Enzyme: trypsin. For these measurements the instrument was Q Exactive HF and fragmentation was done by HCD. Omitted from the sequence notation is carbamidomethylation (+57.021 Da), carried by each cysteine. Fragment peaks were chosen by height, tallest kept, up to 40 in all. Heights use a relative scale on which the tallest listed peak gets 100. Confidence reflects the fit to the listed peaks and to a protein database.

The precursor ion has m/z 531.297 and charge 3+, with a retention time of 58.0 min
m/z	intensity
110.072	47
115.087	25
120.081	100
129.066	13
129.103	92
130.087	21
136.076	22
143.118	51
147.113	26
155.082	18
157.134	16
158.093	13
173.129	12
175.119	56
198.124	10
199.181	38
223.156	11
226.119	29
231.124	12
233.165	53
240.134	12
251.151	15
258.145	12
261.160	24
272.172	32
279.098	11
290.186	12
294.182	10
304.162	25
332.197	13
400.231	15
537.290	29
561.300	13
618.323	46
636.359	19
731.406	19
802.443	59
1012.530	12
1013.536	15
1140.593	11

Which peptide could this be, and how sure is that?
1. LLPQQTFQVHQPR 99%

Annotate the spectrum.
{"120.081": "immonium F", "175.119": "y1", "110.072": "immonium H", "199.181": "a2", "272.172": "y2", "537.290": "y4", "636.359": "y5", "400.231": "y3", "158.093": "y1-17", "1012.530": "y8", "1140.593": "y9"}

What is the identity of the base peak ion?
The ion observed at m/z 120.081 is immonium F. It represents the immonium ion of phenylalanine.

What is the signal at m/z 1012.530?
At m/z 1012.530: y8, corresponding to the last 8 residues (TFQVHQPR), charge 1+.